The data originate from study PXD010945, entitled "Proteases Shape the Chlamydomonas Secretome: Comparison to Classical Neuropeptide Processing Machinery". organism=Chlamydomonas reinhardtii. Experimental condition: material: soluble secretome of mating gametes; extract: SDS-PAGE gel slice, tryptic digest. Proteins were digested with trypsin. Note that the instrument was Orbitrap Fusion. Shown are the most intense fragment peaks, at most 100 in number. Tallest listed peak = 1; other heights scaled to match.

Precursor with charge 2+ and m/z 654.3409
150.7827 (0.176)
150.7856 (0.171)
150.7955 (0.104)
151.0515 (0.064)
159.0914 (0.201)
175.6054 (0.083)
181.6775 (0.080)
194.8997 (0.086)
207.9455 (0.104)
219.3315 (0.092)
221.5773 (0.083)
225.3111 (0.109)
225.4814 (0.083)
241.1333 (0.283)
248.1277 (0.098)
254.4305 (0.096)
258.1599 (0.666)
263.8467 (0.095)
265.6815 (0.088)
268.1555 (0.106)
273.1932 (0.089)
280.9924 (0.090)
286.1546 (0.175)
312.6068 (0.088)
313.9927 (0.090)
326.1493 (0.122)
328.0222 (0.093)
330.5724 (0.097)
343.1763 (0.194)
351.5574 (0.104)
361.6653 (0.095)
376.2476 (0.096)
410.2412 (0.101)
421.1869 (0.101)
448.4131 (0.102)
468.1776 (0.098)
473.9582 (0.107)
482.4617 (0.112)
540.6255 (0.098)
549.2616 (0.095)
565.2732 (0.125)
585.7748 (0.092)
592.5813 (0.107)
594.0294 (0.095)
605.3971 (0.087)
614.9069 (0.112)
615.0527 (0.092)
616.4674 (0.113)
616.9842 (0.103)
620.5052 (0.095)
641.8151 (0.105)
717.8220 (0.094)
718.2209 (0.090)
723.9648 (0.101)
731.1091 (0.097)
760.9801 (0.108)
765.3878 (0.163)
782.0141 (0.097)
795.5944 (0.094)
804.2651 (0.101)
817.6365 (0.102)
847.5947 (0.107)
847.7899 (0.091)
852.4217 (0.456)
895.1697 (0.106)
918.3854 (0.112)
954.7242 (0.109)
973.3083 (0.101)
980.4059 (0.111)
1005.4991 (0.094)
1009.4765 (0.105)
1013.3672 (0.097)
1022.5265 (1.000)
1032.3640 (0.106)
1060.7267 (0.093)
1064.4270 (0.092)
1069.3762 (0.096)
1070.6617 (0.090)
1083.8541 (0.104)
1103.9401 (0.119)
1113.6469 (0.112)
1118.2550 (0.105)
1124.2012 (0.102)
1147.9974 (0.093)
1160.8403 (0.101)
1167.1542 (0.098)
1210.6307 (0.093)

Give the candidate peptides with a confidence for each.
WVGLSSIEFNR, almost certain

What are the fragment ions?
159.09 [imm W], 258.16 [a2], 286.15 [b2], 343.18 [b3], 565.27 [y4], 765.39 [y6], 852.42 [y7], 1005.50 [y9-NH3], 1022.53 [y9]

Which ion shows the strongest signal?
Identity of m/z 1022.5265: y9 - the last 9 residues (GLSSIEFNR), charge 1+.

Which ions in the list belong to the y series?
y4, y6, y7 and y9.

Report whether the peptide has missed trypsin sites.
No.